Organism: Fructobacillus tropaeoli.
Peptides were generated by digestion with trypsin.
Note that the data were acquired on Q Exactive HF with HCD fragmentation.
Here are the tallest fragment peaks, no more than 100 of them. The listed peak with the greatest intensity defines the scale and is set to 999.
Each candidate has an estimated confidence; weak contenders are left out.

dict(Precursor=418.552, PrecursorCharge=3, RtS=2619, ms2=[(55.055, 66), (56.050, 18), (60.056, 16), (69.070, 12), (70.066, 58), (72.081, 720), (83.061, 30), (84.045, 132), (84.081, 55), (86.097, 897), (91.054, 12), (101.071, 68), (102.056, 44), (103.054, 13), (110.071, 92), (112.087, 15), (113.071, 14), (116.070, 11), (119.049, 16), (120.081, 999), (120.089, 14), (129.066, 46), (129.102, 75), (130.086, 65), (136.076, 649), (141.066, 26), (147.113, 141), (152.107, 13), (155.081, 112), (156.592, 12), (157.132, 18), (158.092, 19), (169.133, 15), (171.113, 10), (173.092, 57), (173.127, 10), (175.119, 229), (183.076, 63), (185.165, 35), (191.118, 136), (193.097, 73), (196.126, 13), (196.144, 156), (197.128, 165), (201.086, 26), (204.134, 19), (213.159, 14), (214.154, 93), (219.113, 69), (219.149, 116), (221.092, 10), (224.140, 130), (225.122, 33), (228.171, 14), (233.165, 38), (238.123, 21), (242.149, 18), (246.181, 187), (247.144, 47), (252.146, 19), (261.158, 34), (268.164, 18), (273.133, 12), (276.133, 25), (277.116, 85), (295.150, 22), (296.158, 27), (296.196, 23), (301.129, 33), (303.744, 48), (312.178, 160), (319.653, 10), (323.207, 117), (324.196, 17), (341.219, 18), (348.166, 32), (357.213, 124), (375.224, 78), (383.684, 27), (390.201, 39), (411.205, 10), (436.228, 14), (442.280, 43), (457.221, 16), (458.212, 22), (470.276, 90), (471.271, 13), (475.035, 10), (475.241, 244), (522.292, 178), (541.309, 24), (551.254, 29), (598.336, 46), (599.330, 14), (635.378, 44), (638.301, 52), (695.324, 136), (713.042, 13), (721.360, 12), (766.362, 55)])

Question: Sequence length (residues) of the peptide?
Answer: It has 10 residues.

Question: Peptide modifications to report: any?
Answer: No, none.

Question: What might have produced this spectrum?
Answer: QLVFAGYYHR
P(correct): 99%

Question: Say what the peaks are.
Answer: 72.081 imm(V); 84.045 imm(Q-NH3); 86.097 imm(L/I); 101.071 a(1); 110.071 imm(H); 112.087 imm(R-NH3); 120.081 imm(F); 129.066 internal AG; 136.076 imm(Y); 156.592 y(2)++; 158.092 y(1)-NH3; 175.119 y(1); 185.165 internal LV-CO; 191.118 internal FA-CO; 193.097 internal GY-CO; 213.159 internal LV; 214.154 a(2); 219.113 internal FA; 219.149 internal VF-CO; 221.092 internal GY; 224.140 b(2)-H2O; 225.122 b(2)-NH3; 238.123 y(3)++; 242.149 b(2); 247.144 internal VF; 273.133 internal YH-CO; 276.133 internal FAG; 295.150 y(2)-NH3; 301.129 internal YH; 312.178 y(2); 319.653 y(4)++; 323.207 b(3)-H2O; 341.219 b(3); 348.166 y(5)++; 383.684 y(6)++; 457.221 y(7)++; 458.212 y(3)-NH3; 470.276 b(4)-H2O; 475.241 y(3); 541.309 b(5)-H2O; 598.336 b(6)-H2O; 638.301 y(4); 695.324 y(5); 766.362 y(6)

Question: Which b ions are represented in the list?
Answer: b2 and b3.